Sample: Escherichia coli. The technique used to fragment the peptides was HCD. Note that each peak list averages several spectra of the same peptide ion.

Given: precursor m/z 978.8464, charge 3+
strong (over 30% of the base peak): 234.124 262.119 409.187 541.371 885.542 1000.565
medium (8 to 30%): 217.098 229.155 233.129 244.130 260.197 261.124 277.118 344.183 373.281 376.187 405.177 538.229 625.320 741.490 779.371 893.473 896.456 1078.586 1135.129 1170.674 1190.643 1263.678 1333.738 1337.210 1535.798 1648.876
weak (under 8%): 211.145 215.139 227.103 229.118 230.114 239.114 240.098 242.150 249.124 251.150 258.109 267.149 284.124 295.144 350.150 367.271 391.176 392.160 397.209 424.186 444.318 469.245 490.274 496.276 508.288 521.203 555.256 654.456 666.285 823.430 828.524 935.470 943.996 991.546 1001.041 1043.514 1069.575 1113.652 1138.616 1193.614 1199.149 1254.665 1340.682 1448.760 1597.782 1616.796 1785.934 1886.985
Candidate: NFFEQLGVLTHLSDYGLDGSSIPALLK (prob. 99%)
Elemental formula: C135H208N32O41; Share of listed intensity explained: 76%
Interpreted peaks: 260.20 y2 | 373.28 y3 | 444.32 y4 | 541.37 y5 | 654.46 y6 | 741.49 y7 | 828.52 y8 | 885.54 y9 | 1000.57 y10 | 1113.65 y11 | 1170.67 y12 | 1333.74 y13 | 1448.76 y14 | 1535.80 y15 | 1648.88 y16 | 1785.93 y17 | 893.47 y17++ | 1886.99 y18 | 944.00 y18++ | 1078.59 y21++ | 1135.13 y22++ | 1199.15 y23++ | 1263.68 y24++ | 1337.21 y25++ | 262.12 b2 | 409.19 b3 | 538.23 b4 | 666.29 b5 | 779.37 b6 | 935.47 b8 | 1069.58 y21-H2O++ | 1190.64 y23-NH3++ | 1254.67 y24-H2O++ | 391.18 b3-H2O | 392.16 b3-NH3 | 521.20 b4-NH3 | 234.12 a2 | 211.15 int. IP | 215.14 int. LT | 229.12 int. LD | 230.11 int. EQ-CO | 239.11 int. TH | 240.10 int. EQ-H2O | 242.15 int. QL | 249.12 int. FE-CO | 251.15 int. HL | 258.11 int. EQ | 267.15 int. FF-CO | 277.12 int. FE | 295.14 int. FF | 405.18 int. FEQ | 424.19 int. FFE